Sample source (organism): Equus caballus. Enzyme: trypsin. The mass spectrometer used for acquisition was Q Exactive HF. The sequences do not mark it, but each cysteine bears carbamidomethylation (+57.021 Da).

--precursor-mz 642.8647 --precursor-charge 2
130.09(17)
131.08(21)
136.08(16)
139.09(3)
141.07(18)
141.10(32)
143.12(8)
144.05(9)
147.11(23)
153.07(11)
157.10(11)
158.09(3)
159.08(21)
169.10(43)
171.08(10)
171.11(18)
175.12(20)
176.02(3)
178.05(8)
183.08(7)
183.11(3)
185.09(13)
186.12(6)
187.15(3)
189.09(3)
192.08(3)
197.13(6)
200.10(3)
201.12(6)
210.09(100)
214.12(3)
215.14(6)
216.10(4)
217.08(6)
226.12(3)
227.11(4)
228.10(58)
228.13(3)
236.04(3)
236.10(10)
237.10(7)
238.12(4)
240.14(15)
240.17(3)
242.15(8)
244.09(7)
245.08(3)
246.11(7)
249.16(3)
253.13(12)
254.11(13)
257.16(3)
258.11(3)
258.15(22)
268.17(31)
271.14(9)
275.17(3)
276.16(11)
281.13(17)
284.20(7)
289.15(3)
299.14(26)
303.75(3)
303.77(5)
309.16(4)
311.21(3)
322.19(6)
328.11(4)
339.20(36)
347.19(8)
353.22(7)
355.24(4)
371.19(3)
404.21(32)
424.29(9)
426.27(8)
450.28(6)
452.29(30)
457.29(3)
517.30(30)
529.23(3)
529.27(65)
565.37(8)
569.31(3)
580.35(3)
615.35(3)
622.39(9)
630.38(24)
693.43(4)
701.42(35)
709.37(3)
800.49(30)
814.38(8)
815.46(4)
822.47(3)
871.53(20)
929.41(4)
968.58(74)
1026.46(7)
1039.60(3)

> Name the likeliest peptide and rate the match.
1) GTSAPAVALLGAEK (0.99)

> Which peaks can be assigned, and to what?
y1 +K = 147.11, y2 +E = 276.16, y3 +A = 347.19, y4 +G = 404.21, y5 +L = 517.30, y6 +L = 630.38, y7 +A = 701.42, y8 +V = 800.49, y9 +A = 871.53, y10 +P = 968.58, b2 +GT = 159.08, b3 +S = 246.11, y1-NH3 = 130.09, y2-H2O = 258.15, b2-H2O = 141.07, b3-H2O = 228.10, b4-H2O = 299.14, a2 = 131.08, internal APA = 240.14, internal AVA = 242.15, internal GAE = 258.11, internal PAV = 268.17, internal VAL = 284.20, internal APAV = 339.20, internal AVAL = 355.24, internal LGAE = 371.19, internal PAVAL = 452.29, internal PAVALL = 565.37

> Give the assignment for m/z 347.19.
m/z 347.19 represents y3, namely the last 3 residues (AEK), charge 1+.